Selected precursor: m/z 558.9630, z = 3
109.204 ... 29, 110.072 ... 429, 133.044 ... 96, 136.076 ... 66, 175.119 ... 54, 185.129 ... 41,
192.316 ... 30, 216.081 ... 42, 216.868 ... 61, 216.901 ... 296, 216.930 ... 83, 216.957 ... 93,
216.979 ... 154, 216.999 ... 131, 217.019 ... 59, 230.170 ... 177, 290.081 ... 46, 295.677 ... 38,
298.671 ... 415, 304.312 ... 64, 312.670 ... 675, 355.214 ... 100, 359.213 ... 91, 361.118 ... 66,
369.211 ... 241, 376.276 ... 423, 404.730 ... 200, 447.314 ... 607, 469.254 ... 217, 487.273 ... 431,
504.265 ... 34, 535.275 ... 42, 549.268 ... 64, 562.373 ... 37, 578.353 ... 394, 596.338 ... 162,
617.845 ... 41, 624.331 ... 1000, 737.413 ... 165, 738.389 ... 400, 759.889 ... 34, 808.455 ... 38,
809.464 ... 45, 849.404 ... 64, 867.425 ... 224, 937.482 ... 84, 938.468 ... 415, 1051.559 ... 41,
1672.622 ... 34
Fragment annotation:
mz,ion
376.276,y1+ +K(+229.16)
447.314,y2+ +A
578.353,y3+ +M
738.389,y4+ +C(+57.02)
867.425,y5+ +E
938.468,y6+ +A
1051.559,y7+ +I
359.213,b1+ +(+229.16)-E
487.273,b2+ +Q
624.331,b3+ +H
312.670,b3++
737.413,b4+ +I
369.211,b4++
808.455,b5+ +A
404.730,b5++
469.254,b6++ +E
549.268,b7++ +C(+57.02)
596.338,a3+
185.129,int(IA)
290.081,int(EC(+57.02))
361.118,int(AEC(+57.02))
110.072,imm(H)
133.044,imm(C(cam))
230.170,tag ion
Candidate sequences: {"(+229.16)-EQHIAEC(+57.02)MAK(+229.16)": "99%"}
Share of listed intensity explained: 76% | Backbone bonds with an ion: 9 of 9 | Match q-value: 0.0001 | Protein: Large ribosomal subunit protein mL64 (Gadd45gip1, Q5XJW2) | Position in protein: 118-127 | Neutral mass: 1673.867 Da

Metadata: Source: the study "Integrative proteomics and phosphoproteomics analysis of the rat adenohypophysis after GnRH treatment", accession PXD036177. The sample is from Rattus norvegicus. Conditions of this sample: material: adenohypophysis; multiplexed conditions: negative control and GnRH (gonadorelin) treated. Cleavage enzyme: trypsin. Measured on Q Exactive HF (HCD).